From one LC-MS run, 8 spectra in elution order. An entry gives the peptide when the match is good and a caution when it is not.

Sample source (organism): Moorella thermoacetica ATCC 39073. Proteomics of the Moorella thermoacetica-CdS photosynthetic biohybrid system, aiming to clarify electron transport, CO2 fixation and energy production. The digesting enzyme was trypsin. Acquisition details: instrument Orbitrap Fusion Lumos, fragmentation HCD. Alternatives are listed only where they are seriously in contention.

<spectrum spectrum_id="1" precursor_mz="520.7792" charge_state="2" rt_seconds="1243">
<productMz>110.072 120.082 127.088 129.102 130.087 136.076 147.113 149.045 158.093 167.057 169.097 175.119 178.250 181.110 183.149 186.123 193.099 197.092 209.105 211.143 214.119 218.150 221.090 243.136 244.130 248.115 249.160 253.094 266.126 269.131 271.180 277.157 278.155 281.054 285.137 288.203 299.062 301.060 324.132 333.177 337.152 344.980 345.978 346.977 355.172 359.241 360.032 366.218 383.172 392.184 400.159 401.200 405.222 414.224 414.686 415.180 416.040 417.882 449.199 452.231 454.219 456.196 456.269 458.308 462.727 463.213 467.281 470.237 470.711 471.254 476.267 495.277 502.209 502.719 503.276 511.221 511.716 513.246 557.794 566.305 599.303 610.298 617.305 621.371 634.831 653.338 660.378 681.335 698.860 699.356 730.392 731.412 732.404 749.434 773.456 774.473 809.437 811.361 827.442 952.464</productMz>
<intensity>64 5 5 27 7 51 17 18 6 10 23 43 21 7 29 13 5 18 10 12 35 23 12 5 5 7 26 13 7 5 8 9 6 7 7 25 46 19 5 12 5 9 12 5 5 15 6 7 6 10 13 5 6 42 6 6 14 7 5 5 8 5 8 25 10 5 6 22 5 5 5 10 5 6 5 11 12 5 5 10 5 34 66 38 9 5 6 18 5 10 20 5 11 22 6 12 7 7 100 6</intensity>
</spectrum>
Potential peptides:
- VNPIFHDAK (0.99)
Molecular formula: C48H73N13O13
Fragment matches: 110.072 -> H immonium | 120.082 -> F immonium | 129.102 -> y1-H2O | 130.087 -> y1-NH3 | 147.113 -> y1 | 186.123 -> a2 | 197.092 -> b2-NH3 | 214.119 -> b2 | 218.150 -> y2 | 324.132 -> int(HDA) | 333.177 -> y3 | 405.222 -> y7-H2O++ | 414.224 -> y7++ | 452.231 -> y4-H2O | 470.237 -> y4 | 513.246 -> int(IFHD) | 610.298 -> int(PIFHD) | 617.305 -> y5 | 681.335 -> int(PIFHDA) | 730.392 -> y6 | 809.437 -> y7-H2O | 827.442 -> y7
Probably co-isolated: YGAHGTSHQYVALR (3+, m/z 520.60): 175.119 -> y1 | 221.090 -> b2 | 288.203 -> y2 | 359.241 -> y3 | 458.308 -> y4 | 621.371 -> y5 | 749.434 -> y6

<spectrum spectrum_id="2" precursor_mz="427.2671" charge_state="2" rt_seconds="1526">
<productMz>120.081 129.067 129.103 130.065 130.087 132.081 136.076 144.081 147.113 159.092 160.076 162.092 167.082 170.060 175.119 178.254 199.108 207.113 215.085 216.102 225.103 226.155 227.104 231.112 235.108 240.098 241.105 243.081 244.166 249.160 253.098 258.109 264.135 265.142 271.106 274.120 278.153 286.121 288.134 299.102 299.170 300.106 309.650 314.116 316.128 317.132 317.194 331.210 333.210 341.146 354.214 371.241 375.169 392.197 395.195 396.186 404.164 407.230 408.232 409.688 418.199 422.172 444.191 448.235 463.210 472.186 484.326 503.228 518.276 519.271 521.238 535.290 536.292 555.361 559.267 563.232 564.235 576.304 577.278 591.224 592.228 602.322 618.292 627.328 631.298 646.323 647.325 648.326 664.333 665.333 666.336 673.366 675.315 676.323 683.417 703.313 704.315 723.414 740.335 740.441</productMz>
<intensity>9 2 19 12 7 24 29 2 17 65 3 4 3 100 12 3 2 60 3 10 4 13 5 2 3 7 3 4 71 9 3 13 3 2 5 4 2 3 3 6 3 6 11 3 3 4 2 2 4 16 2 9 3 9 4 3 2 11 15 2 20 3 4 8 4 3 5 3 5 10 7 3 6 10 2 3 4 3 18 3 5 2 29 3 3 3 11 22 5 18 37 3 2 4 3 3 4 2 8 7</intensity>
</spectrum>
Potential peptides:
- LGQAIPVR (0.90)
Molecular formula: C38H68N12O10
Fragment matches: 175.119 -> y1 | 299.170 -> b3 | 354.214 -> y3-NH3 | 371.241 -> y3 | 484.326 -> y4 | 555.361 -> y5 | 683.417 -> y6 | 723.414 -> y7-NH3 | 740.441 -> y7

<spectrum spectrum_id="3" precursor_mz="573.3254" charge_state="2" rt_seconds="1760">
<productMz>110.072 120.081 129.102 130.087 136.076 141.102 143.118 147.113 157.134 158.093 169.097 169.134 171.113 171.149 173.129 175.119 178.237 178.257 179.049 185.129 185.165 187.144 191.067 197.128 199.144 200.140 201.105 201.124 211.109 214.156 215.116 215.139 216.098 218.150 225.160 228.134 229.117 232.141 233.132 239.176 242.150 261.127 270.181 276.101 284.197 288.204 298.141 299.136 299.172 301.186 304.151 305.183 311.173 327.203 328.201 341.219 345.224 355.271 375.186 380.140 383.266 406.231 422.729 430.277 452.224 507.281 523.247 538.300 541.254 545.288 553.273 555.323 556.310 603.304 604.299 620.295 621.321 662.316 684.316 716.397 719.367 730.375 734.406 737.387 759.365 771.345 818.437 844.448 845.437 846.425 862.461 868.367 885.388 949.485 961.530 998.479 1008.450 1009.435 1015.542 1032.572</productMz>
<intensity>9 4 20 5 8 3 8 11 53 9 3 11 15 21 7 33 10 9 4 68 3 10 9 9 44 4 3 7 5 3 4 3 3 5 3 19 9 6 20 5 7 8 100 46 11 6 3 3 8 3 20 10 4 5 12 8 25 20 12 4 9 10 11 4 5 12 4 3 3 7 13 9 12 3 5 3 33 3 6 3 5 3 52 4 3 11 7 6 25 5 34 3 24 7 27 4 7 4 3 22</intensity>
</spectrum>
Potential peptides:
- IAVQINTTSAK (0.90)
Molecular formula: C49H88N14O17
Fragment matches: 129.102 -> y1-H2O | 130.087 -> y1-NH3 | 147.113 -> y1 | 157.134 -> a2 | 185.129 -> b2 | 200.140 -> y2-H2O | 201.124 -> y2-NH3 | 218.150 -> y2 | 284.197 -> b3 | 299.172 -> int(AVQ) | 305.183 -> y3 | 341.219 -> int(VQI) | 406.231 -> y4 | 422.729 -> y8-H2O++ | 507.281 -> y5 | 603.304 -> y6-H2O | 604.299 -> y6-NH3 | 621.321 -> y6 | 716.397 -> y7-H2O | 734.406 -> y7 | 844.448 -> y8-H2O | 845.437 -> y8-NH3 | 862.461 -> y8 | 961.530 -> y9 | 1015.542 -> y10-NH3 | 1032.572 -> y10

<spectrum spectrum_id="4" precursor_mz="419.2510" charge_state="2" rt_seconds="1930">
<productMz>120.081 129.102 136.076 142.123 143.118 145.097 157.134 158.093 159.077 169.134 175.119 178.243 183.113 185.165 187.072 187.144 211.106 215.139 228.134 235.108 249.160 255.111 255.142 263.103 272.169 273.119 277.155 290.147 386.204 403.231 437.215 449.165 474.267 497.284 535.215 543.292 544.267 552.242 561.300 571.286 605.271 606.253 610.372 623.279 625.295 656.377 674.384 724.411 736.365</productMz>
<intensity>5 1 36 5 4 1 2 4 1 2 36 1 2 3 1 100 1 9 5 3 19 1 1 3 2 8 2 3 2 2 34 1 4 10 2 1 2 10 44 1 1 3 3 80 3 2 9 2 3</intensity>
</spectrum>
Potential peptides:
- LNLPQPR (0.80)
- LNIPQPR (0.10)
Fragment matches (best match): 158.093 -> y1-NH3 | 175.119 -> y1 | 211.106 -> b2-NH3 | 228.134 -> b2 | 255.142 -> y2-NH3 | 272.169 -> y2 | 497.284 -> y4 | 610.372 -> y5 | 724.411 -> y6
Probably co-isolated: YLSALDR (2+, m/z 419.23): 277.155 -> b2 | 290.147 -> y2 | 403.231 -> y3 | 474.267 -> y4 | 561.300 -> y5 | 674.384 -> y6

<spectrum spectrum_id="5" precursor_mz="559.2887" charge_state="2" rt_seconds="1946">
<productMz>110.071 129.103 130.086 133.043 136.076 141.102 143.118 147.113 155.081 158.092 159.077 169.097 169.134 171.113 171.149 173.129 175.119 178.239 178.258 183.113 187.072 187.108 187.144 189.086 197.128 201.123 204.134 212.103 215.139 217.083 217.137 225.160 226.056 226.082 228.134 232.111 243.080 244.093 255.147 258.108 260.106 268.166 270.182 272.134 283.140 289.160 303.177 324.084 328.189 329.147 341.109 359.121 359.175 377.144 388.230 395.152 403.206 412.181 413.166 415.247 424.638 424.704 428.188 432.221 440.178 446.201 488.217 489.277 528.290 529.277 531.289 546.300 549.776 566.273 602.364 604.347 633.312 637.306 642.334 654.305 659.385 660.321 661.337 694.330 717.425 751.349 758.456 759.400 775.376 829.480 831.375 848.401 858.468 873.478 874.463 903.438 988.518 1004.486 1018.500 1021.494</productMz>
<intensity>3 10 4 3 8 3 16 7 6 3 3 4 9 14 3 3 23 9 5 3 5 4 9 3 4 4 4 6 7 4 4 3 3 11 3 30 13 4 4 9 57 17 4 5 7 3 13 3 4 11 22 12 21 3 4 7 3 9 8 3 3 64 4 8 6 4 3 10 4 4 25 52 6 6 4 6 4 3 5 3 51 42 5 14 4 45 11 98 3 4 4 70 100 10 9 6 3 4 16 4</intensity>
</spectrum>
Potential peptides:
- VC(cam)VVEVEGAR (0.99)
Molecular formula: C46H80N14O16S
Fragment matches: 133.043 -> C(cam) immonium | 158.092 -> y1-NH3 | 175.119 -> y1 | 232.111 -> a2 | 258.108 -> int(EGA) | 260.106 -> b2 | 303.177 -> y3 | 328.189 -> int(VVE) | 359.175 -> b3 | 432.221 -> y4 | 488.217 -> int(C(cam)VVE) | 531.289 -> y5 | 759.400 -> y7 | 858.468 -> y8 | 1018.500 -> y9

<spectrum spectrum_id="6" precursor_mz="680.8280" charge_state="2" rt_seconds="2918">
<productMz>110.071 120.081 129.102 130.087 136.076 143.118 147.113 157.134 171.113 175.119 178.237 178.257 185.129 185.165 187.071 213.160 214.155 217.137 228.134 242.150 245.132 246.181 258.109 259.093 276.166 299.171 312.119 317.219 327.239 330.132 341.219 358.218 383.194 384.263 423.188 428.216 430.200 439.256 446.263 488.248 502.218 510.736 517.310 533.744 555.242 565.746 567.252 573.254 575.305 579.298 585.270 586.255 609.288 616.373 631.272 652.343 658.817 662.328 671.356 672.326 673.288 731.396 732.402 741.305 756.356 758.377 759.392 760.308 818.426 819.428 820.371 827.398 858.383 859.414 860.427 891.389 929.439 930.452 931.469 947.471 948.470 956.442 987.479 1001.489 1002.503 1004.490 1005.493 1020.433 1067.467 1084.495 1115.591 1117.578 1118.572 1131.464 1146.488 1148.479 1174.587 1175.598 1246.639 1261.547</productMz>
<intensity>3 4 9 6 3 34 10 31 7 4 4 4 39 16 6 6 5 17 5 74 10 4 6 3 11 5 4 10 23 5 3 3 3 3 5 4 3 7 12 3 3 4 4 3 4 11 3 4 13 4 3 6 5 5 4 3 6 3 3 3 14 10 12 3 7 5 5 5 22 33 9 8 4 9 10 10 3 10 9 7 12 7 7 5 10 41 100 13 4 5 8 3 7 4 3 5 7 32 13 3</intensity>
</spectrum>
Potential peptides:
- VLQEAFSYM(ox)EK (0.90)
Molecular formula: C61H93N13O20S
Fragment matches: 120.081 -> F immonium | 129.102 -> y1-H2O | 130.087 -> y1-NH3 | 136.076 -> Y immonium | 147.113 -> y1 | 185.165 -> a2 | 213.160 -> b2 | 341.219 -> b3 | 423.188 -> y3 | 565.746 -> y9-H2O++ | 586.255 -> y4 | 609.288 -> y5-CH4SO | 673.288 -> y5 | 756.356 -> y6-CH4SO | 758.377 -> b7-NH3 | 827.398 -> y7-CH4SO | 891.389 -> y7 | 956.442 -> y8-CH4SO | 1020.433 -> y8 | 1084.495 -> y9-CH4SO | 1131.464 -> y9-NH3 | 1148.479 -> y9
Probably co-isolated: IAGIGESGVEEAVK (2+, m/z 679.86): 185.129 -> b2 | 242.150 -> b3 | 246.181 -> y2 | 317.219 -> y3 | 446.263 -> y4 | 575.305 -> y5 | 731.396 -> y7 | 818.426 -> y8 | 947.471 -> y9 | 1004.490 -> y10 | 1117.578 -> y11 | 1174.587 -> y12

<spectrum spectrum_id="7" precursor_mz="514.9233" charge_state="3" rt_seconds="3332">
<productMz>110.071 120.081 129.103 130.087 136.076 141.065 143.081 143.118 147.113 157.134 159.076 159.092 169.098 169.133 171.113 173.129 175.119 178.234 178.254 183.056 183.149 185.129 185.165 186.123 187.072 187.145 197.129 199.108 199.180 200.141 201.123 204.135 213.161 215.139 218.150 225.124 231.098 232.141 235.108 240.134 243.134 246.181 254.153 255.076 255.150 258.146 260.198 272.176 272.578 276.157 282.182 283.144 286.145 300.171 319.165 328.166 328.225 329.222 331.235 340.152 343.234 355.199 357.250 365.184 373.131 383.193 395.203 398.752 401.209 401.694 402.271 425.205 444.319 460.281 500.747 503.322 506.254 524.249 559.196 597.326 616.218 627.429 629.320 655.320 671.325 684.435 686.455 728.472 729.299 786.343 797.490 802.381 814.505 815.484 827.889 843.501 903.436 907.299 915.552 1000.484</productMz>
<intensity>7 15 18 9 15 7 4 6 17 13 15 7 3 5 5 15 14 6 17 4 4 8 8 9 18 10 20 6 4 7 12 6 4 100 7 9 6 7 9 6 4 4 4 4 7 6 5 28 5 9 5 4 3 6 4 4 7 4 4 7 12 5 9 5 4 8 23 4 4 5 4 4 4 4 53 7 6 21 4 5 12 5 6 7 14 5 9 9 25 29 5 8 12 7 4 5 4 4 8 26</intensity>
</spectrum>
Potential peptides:
- GEVTGVPTFHDLDR (0.99)
Molecular formula: C67H103N19O23
Fragment matches: 110.071 -> H immonium | 120.081 -> F immonium | 159.076 -> a2 | 175.119 -> y1 | 187.072 -> b2 | 258.146 -> a3 | 286.145 -> b3 | 328.166 -> y5++ | 401.694 -> y6++ | 500.747 -> y8++ | 629.320 -> y11++ | 655.320 -> y5 | 802.381 -> y6 | 903.436 -> y7 | 1000.484 -> y8

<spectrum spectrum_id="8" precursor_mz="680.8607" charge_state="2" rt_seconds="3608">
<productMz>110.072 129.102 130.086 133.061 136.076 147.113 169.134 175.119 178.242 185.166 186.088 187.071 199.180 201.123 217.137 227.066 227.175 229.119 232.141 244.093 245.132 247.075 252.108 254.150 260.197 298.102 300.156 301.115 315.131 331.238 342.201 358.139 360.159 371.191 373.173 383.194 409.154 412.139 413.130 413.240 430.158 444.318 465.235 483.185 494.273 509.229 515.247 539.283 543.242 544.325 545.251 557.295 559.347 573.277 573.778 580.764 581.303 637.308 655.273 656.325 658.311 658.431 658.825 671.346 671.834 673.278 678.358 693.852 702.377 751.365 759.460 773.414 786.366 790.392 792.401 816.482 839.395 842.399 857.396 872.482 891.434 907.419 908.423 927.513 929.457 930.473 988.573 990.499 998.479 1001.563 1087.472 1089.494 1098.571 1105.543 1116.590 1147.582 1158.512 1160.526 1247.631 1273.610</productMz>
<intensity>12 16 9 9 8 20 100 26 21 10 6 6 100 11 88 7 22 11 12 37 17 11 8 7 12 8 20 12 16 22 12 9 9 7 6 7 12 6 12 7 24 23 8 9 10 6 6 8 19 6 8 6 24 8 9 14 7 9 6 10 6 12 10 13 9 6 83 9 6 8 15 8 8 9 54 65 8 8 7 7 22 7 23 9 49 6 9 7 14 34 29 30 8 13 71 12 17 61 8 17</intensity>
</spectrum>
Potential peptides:
- LMDGQGTVDIAIK (0.99)
Molecular formula: C58H101N15O20S
Fragment matches: 129.102 -> y1-H2O | 130.086 -> y1-NH3 | 147.113 -> y1 | 217.137 -> a2 | 245.132 -> b2 | 260.197 -> y2 | 300.156 -> int(DIA) | 301.115 -> int(DGQ) | 331.238 -> y3 | 358.139 -> int(DGQG) | 360.159 -> b3 | 373.173 -> int(GTVD) | 413.240 -> int(DIAI) | 444.318 -> y4 | 559.347 -> y5 | 759.460 -> y7 | 816.482 -> y8 | 927.513 -> y9-NH3 | 1001.563 -> y10 | 1098.571 -> y11-H2O | 1116.590 -> y11 | 1247.631 -> y12